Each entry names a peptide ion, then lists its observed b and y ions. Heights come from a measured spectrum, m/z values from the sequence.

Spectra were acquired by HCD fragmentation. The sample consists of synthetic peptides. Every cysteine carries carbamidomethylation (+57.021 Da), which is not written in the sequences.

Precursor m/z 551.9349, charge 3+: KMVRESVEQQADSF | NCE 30
166.086	100	y1
253.118	55	y2
368.145	5	y3
415.731	9	b7^2
480.253	21	b8^2
544.282	40	b9^2
608.311	51	b10^2
643.830	35	b11^2
701.343	60	b12^2
731.387	7	b6
744.859	17	b13^2
830.455	9	b7
959.498	19	b8
1087.556	13	b9

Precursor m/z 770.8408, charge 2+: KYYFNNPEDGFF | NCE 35
166.086	100	y1
292.166	8	b2
313.155	32	y2
415.695	6	b6^2
455.229	22	b3
464.222	4	b7^2
602.297	15	b4
711.298	26	y6
716.340	13	b5
825.341	4	y7
830.383	41	b6
1056.479	11	b8
1171.505	4	b9
1228.527	21	b10

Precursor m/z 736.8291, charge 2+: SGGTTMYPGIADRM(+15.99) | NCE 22
166.053	2	y1
303.130	5	b4
322.154	2	y2
388.192	1	y7^2
404.178	4	b5
437.181	4	y3
469.724	2	y8^2
508.218	13	y4
535.218	12	b6
585.768	2	y10^2
621.302	1	y5
664.802	2	y12^2
678.324	4	y6
698.281	23	b7
775.377	100	y7
795.334	1	b8
938.440	35	y8
965.440	4	b10
1036.477	1	b11
1069.480	11	y9
1170.528	7	y10